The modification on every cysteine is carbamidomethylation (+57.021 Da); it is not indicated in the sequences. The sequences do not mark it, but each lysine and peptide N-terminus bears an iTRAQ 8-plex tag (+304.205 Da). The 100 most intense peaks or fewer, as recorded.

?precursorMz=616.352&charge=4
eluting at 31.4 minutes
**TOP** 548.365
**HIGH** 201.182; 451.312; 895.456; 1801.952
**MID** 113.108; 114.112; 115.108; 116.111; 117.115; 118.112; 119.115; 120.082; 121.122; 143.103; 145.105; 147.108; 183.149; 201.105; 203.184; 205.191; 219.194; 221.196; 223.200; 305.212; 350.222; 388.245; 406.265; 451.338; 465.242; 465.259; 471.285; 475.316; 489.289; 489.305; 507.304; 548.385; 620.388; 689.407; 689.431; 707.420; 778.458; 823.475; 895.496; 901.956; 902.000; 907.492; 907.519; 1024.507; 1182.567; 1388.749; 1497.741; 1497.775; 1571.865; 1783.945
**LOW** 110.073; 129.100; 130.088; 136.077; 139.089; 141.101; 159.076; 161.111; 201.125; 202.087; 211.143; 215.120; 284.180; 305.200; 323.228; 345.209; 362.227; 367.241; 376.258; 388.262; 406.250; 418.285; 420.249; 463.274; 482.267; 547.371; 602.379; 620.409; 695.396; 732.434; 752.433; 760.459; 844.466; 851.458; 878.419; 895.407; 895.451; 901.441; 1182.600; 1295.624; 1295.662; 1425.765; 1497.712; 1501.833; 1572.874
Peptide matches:
#1 TTLSAEPIRDLANDLPK (firm)
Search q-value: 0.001
Neutral mass: 2461.379 Da
Cleavage: one end was not made by the enzyme
Residues whose order the peaks leave open: P7-D10, A12-D14
Annotated peaks:
y1 451.312
y2 548.365
b1 406.265
b2 507.304
b3 620.388
b4 707.420
b5 778.458
b6 907.492
b10 1388.749
b11 1501.833
b14 1801.952
b2-H2O 489.305
b3-H2O 602.379
b4-H2O 689.407
b5-H2O 760.459
b14-H2O 1783.945
PIR internal 367.241
PIRD internal 482.267
whole tag 305.212
reporter ion 113.108
reporter ion 114.112
reporter ion 115.108
reporter ion 116.111
reporter ion 117.115
reporter ion 118.112
reporter ion 119.115
reporter ion 121.122

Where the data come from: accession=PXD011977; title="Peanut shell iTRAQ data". The biological source of the sample is Arachis hypogaea. Conditions of this sample: run type: fraction series; material: shell; extract: high-pH reversed-phase peptide fraction; itraq channels: mixed treatment conditions. The proteins had been digested by trypsin. Which instrument? TripleTOF 5600.